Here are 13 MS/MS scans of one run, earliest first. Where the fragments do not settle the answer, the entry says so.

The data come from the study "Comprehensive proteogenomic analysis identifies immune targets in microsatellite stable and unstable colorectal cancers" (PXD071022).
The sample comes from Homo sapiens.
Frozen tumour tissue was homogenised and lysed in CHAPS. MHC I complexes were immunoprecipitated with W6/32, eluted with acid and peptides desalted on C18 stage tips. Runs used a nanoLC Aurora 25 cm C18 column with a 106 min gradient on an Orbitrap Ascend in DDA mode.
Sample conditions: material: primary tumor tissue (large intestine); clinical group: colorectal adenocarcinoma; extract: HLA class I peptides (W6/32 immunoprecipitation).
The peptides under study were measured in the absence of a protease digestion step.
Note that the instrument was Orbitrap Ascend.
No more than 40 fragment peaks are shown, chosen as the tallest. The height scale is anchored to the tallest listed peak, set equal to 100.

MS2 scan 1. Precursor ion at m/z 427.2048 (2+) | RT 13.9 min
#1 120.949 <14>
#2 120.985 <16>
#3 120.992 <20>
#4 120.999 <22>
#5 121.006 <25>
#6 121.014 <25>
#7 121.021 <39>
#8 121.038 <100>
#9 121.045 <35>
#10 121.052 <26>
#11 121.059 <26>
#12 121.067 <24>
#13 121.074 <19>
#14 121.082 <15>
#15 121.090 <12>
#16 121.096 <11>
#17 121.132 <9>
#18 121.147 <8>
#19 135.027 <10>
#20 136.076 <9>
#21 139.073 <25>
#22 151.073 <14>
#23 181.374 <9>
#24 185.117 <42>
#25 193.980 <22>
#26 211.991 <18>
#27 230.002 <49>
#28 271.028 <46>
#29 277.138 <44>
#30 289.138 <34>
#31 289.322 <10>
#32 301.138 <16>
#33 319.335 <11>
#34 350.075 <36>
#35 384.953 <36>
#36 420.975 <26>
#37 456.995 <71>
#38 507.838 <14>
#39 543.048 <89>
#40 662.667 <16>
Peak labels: no assignments
Proposed peptide: unidentified

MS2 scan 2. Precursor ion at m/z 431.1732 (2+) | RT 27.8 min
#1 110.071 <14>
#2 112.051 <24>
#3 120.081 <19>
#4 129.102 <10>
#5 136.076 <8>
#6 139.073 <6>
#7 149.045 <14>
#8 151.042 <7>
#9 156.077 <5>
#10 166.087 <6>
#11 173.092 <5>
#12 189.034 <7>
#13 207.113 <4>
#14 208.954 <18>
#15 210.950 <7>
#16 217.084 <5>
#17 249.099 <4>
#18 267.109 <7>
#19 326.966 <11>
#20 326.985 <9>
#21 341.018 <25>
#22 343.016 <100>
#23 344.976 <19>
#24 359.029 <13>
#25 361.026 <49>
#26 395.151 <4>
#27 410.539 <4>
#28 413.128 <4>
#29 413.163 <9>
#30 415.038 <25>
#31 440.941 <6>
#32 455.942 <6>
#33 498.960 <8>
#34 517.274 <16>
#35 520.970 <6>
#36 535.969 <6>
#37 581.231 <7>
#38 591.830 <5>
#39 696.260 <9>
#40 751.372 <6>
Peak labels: {"166.087": "y1 +F", "267.109": "b2 +HE", "581.231": "b6", "696.260": "b7 +D", "249.099": "b2-H2O", "110.071": "immonium H", "120.081": "immonium F"}
Proposed peptide: HEAGGEDF (low)

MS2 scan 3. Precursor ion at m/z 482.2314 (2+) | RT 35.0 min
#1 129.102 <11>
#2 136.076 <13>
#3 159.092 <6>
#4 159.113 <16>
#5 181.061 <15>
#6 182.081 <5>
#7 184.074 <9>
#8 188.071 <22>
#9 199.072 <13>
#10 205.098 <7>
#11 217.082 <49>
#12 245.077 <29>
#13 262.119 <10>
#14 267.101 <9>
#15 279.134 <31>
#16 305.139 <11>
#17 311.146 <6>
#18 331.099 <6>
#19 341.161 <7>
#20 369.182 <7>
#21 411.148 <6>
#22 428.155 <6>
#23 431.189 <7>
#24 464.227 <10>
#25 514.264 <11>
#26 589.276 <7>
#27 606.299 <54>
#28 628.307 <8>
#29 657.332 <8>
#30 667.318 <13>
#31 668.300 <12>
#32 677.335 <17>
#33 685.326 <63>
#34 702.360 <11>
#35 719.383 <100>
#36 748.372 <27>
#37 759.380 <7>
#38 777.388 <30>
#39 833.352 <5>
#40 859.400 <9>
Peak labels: {"182.081": "y1 +Y", "279.134": "y2 +P", "606.299": "y5 +RNG", "719.383": "y6 +I", "245.077": "b2 +DE", "514.264": "b4 +IR", "628.307": "b5 +N", "685.326": "b6 +G", "589.276": "y5-NH3", "702.360": "y6-NH3", "667.318": "b6-H2O", "668.300": "b6-NH3", "217.082": "a2", "657.332": "a6", "136.076": "immonium Y"}
Proposed peptide: DEIRNGPY (high)
Mods: none; Bond coverage: 6 of 7

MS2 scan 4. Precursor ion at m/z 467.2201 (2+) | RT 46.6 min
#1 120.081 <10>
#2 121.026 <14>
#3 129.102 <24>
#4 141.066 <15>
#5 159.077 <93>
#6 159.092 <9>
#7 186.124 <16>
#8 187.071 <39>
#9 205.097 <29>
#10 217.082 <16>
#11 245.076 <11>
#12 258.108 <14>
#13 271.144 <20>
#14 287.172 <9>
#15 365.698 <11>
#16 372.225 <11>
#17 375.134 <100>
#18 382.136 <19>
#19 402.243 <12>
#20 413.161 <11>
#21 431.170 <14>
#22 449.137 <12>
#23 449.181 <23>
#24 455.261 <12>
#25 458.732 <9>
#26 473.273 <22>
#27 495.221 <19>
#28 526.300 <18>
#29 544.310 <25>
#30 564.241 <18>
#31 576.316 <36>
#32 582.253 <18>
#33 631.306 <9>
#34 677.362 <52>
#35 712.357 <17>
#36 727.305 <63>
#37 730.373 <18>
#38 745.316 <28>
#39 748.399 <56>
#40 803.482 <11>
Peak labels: {"245.076": "b2 +DE", "382.136": "b3 +H", "495.221": "b4 +I", "582.253": "b5 +S", "745.316": "b6 +Y", "564.241": "b5-H2O", "727.305": "b6-H2O", "217.082": "a2"}
Proposed peptide: DEHISYVA (fairly high)
Mods: none; Bond coverage: 5 of 7
Further peaks fit a co-eluting peptide: DAATGKSVW [z=2] - b2 187.071, y1 205.097, b3 258.108, y5 576.316, b7 631.306, y6 677.362, b8 730.373, y7 748.399

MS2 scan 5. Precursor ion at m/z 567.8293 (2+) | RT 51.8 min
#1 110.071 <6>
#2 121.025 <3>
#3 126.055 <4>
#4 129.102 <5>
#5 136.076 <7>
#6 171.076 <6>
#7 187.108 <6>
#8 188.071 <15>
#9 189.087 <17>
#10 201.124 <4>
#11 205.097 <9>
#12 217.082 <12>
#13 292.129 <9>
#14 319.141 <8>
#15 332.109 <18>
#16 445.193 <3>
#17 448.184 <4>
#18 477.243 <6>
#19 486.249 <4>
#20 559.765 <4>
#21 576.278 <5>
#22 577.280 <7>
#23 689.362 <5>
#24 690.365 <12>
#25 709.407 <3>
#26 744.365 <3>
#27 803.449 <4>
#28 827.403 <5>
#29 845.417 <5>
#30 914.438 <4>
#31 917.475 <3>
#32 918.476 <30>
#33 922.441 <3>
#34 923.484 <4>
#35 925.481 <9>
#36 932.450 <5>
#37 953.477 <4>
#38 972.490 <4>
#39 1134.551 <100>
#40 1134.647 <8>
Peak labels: no assignments
Proposed peptide: none found
Part of the spectrum fits: SEDLLKEHY [z=2] - b2 217.082, y2 319.141, b3 332.109, b4 445.193, y3 448.184, y4 576.278, y5 689.362, y7 917.475

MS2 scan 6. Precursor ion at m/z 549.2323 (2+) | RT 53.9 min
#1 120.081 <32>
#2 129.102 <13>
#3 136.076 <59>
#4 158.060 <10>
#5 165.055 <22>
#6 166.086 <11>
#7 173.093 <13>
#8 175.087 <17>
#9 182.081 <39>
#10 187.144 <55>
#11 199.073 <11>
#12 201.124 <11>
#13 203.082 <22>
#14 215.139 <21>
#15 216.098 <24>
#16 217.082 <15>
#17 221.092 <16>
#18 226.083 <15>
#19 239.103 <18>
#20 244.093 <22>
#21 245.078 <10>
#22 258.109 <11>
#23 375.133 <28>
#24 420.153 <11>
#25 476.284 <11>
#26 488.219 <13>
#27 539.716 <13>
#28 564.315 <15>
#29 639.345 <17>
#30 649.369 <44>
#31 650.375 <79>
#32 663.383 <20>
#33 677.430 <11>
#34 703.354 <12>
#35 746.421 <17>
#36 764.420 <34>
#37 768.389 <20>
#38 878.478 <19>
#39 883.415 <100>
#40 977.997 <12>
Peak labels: {"182.081": "y1 +Y", "239.103": "y2 +G", "244.093": "b2 +NE", "375.133": "b3 +M", "488.219": "b4 +I", "221.092": "y2-H2O", "226.083": "b2-H2O", "216.098": "a2", "136.076": "immonium Y"}
Proposed peptide: NEMIQENGY (fairly high)
Mods: none; Bond coverage: 5 of 8

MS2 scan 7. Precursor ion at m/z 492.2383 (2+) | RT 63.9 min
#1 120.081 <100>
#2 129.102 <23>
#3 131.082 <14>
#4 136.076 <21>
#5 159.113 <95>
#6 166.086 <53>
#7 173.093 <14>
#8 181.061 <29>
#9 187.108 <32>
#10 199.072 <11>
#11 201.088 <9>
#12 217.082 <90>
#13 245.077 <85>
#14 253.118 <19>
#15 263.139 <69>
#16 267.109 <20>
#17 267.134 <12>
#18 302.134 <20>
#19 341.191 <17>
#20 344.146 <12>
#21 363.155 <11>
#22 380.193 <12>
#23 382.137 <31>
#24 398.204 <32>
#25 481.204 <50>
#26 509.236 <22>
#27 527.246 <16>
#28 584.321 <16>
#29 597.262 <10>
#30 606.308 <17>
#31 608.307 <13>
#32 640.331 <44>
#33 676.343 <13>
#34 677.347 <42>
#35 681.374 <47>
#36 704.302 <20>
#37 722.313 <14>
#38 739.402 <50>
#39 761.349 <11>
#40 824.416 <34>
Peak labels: {"398.204": "y3 +HEL", "527.246": "y4 +E", "640.331": "y5 +L", "739.402": "y6 +V", "245.077": "b2 +DE", "344.146": "b3 +V", "380.193": "y3-H2O", "509.236": "y4-H2O", "217.082": "a2"}
Proposed peptide: DEVLEHEL (fairly high)
Mods: none; Bond coverage: 4 of 7

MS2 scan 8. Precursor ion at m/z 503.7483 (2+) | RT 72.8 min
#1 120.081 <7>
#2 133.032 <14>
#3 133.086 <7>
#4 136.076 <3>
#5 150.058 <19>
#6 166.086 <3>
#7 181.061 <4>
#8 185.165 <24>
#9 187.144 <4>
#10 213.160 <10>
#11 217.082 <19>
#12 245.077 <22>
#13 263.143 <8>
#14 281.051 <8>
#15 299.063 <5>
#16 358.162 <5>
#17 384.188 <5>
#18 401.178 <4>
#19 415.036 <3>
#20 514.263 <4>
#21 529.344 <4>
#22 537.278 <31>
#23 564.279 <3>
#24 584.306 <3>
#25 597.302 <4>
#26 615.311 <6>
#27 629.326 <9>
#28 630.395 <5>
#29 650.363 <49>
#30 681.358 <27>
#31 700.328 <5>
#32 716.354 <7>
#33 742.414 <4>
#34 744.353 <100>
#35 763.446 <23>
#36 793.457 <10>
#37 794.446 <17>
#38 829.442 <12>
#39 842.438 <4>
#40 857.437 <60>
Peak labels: {"150.058": "y1 +M", "263.143": "y2 +L", "245.077": "b2 +DE", "401.178": "b3 +R", "514.263": "b4 +I", "615.311": "b5 +T", "744.353": "b6 +E", "857.437": "b7 +L", "597.302": "b5-H2O", "217.082": "a2", "716.354": "a6", "829.442": "a7"}
Proposed peptide: DERITELM (fairly high)
Mods: none; Bond coverage: 6 of 7
Further peaks fit a co-eluting peptide: DEILGRSAF [z=2] - y1 166.086, b3 358.162, y5 537.278, y6 650.363, y7 763.446, b8 842.438

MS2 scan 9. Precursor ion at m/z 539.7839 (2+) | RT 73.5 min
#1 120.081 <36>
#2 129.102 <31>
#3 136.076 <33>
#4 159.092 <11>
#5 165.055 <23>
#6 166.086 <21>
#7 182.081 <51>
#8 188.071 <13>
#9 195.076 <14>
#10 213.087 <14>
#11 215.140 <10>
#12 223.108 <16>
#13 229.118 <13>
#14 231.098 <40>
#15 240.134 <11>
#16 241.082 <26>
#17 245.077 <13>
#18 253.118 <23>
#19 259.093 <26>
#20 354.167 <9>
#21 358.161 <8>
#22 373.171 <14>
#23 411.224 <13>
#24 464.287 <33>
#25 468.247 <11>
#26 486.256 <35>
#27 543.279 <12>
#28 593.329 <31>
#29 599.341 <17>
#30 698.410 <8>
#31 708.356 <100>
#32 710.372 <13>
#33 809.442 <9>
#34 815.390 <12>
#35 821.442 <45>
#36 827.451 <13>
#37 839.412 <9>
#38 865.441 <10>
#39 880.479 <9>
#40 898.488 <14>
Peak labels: no assignments
Proposed peptide: no reliable match

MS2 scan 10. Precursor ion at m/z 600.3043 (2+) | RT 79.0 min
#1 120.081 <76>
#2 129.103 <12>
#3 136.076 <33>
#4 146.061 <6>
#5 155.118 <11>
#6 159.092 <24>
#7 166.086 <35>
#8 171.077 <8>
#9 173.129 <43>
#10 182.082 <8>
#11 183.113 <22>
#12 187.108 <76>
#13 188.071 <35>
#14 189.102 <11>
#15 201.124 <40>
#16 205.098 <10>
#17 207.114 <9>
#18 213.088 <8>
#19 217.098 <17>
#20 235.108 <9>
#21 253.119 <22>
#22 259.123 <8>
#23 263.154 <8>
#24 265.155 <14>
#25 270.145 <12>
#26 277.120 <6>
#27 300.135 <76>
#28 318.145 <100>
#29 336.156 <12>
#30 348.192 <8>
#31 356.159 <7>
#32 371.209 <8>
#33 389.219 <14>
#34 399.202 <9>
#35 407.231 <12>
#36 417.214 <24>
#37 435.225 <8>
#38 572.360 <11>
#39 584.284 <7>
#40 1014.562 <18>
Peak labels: no assignments
Proposed peptide: no peptide assigned

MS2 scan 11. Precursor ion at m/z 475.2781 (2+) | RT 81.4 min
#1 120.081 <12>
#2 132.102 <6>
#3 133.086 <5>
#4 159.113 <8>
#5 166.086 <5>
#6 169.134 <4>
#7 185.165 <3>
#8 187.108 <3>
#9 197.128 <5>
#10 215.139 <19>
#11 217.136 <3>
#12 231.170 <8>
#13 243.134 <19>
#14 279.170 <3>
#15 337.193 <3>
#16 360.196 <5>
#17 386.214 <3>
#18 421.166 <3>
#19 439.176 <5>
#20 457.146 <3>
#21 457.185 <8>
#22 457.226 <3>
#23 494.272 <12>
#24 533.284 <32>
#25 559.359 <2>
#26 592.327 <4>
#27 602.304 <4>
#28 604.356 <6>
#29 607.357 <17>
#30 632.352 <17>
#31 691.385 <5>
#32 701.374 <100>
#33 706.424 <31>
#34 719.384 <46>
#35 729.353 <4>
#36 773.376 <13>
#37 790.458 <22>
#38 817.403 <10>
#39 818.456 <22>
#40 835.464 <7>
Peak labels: {"132.102": "y1 +L", "231.170": "y2 +V", "386.214": "b4", "533.284": "b5 +F", "632.352": "b6 +V", "719.384": "b7 +S", "360.196": "b7++", "818.456": "b8 +V", "701.374": "b7-H2O", "604.356": "a6", "691.385": "a7", "790.458": "a8", "159.113": "int(VS-CO)", "187.108": "int(VS)", "120.081": "immonium F"}
Proposed peptide: RAASFVSVL (fairly high)
Mods: none; Bond coverage: 5 of 8

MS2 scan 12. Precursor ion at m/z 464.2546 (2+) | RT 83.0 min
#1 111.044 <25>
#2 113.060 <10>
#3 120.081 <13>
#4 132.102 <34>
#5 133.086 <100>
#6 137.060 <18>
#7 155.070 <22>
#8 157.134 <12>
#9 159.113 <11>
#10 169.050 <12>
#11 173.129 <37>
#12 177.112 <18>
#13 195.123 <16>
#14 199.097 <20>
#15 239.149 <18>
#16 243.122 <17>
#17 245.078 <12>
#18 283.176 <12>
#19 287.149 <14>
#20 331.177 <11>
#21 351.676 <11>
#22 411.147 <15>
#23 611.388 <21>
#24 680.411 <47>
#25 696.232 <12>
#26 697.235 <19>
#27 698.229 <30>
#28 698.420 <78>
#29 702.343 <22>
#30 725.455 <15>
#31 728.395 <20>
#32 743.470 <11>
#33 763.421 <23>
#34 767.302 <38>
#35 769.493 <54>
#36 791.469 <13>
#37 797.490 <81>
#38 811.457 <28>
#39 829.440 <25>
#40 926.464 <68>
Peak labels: no assignments
Proposed peptide: no reliable match

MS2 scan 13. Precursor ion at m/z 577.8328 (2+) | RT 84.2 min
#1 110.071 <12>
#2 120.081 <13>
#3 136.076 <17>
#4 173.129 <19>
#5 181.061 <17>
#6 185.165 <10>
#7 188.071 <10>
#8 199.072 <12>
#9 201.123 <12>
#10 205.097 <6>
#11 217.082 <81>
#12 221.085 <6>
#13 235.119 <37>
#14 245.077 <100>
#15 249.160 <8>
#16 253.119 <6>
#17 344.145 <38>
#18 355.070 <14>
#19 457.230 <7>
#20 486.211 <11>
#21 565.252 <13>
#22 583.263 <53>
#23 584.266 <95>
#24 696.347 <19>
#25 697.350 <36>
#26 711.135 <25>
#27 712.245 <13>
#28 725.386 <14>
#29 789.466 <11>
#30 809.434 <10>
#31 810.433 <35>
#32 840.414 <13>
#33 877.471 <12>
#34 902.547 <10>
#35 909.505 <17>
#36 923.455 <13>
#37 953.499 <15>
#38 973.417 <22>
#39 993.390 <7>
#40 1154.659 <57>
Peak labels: no assignments
Proposed peptide: unassigned
Part of the spectrum fits: DEVIIPHSGW [z=2] - y1 205.097, b2 245.077, b3 344.145, b4 457.230, y4 486.211, y5 583.263, y6 696.347, y7 809.434